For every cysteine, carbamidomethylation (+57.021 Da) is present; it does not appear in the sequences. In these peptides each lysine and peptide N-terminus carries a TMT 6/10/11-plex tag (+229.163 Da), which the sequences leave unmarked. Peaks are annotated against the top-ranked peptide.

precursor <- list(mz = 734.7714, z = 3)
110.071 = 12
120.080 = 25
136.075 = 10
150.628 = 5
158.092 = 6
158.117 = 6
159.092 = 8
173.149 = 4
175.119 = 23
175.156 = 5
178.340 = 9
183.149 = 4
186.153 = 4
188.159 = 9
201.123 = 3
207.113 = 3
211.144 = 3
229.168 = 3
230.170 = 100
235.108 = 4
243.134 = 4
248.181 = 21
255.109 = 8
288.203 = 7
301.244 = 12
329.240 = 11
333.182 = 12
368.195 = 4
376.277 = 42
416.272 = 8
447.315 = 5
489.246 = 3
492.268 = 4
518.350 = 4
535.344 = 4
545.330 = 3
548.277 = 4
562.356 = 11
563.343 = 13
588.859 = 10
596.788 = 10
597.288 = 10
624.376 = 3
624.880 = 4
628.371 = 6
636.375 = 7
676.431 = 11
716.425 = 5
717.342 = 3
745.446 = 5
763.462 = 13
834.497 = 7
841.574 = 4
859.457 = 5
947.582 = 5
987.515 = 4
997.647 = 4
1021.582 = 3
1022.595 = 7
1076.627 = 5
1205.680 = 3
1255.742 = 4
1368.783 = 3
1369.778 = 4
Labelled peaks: 376.277 is y1 | 997.647 is y4 | 1255.742 is y6 | 628.371 is y6++ | 329.240 is b1 | 416.272 is b2 | 563.343 is b3 | 676.431 is b4 | 763.462 is b5 | 834.497 is b6 | 947.582 is b7 | 1076.627 is b8 | 1205.680 is b9 | 545.330 is b3-H2O | 745.446 is b5-H2O | 301.244 is a1 | 535.344 is a3 | 120.080 is imm. F | 136.075 is imm. Y | 230.170 is tag ion
Possible identities:
1) VSFLSALEEYTKK 99%
Mods: only the fixed ones
Elemental formula: C94[13C]12H171N18[15N]3O28
Theoretical neutral mass: 2201.2916 Da
Precursor error: +0.3 ppm
Bonds covered: 10 of 12
Protein: Apolipoprotein A-I (APOA1, P02647)
Organism: Homo sapiens
Observed mass: 2201.292 Da
Order taken from the database: Y10-K12

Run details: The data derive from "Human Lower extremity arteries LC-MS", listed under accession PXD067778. The specimen is from Homo sapiens. Sample conditions: material: lower extremity artery. The enzyme used for digestion was trypsin. Instrument and fragmentation method: TripleTOF 5600, HCD.